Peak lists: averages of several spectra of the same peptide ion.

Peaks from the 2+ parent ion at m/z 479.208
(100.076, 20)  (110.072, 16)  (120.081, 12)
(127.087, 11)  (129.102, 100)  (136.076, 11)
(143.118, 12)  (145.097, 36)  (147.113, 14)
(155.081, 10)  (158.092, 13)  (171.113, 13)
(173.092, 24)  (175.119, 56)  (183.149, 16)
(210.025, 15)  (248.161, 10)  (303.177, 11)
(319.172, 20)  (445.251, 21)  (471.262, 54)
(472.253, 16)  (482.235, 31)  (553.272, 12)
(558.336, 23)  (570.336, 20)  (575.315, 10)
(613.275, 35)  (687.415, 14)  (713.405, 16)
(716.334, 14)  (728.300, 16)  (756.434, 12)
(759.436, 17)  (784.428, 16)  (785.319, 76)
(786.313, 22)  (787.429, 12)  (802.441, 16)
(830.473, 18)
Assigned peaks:
175.119,y1 +R
319.172,y3 +GS
482.235,y4 +Y
613.275,y5 +M
728.300,y6 +D
785.319,y7 +G
173.092,b2 +AT
158.092,y1-NH3
155.081,b2-H2O
145.097,a2
136.076,immonium Y
786.313,y7 M+1
Sequence: ATGDMYGSR (firm, 99%)
Mods: none
Molecular formula: C38H60N12O15S
Calculated monoisotopic mass: 956.4022 Da
Share of listed intensity explained: 39%
Backbone bonds with an ion: 6 of 8

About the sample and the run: The origin of the sample is Escherichia coli. The fragments were produced by HCD.